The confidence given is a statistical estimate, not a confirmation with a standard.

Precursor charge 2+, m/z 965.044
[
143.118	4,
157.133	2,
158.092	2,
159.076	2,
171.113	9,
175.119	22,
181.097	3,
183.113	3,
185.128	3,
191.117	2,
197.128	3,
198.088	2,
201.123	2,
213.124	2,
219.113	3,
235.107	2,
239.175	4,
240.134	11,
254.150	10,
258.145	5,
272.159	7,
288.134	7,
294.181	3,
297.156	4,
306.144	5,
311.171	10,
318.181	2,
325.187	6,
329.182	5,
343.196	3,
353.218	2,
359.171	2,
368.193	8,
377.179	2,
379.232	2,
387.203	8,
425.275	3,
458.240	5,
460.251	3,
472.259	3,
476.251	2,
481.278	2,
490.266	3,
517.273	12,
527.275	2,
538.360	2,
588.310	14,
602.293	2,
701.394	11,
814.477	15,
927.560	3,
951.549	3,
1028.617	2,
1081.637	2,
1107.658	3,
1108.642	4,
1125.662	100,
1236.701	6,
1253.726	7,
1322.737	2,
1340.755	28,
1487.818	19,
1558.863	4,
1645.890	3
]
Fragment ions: 175.119 y1 +R, 460.251 y4 +GLD, 517.273 y5 +G, 588.310 y6 +A, 701.394 y7 +L, 814.477 y8 +L, 927.560 y9 +I, 1028.617 y10 +T, 1125.662 y11 +P, 1253.726 y12 +Q, 1340.755 y13 +S, 1487.818 y14 +F, 1558.863 y15 +A, 1645.890 y16 +S, 171.113 b2 +VA, 158.092 y1-NH3, 1107.658 y11-H2O, 1108.642 y11-NH3, 1236.701 y12-NH3, 1322.737 y13-H2O, 353.218 b4-H2O, 143.118 a2, 157.133 int AL-CO, 159.076 int SA, 183.113 int LS-H2O, 185.128 int AL, 191.117 int AF-CO, 201.123 int LS, 219.113 int AF, 235.107 int FS, 254.150 int ALS-H2O, 272.159 int ALS, 288.134 int SAF-H2O, 306.144 int SAF, 343.196 int ALSA, 425.275 int PTIL, 538.360 int PTILL
Top hit: VALSAFSQPTILLAGGLDR - almost certain
Modifications: none; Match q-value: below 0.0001; Protein match: UDP-N-acetylmuramoylalanine--D-glutamate ligase (murD, A0A0B6AVF9); Organism: Priestia megaterium; Stretches of unproven order: V1-A2, G16-D18

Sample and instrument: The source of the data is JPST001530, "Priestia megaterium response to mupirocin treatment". The sample was sourced from Priestia megaterium NBRC 15308 = ATCC 14581. Conditions of this sample: strain: NBRC 15308 (ATCC 14581). The proteins were cleaved with trypsin. Recorded on Q Exactive.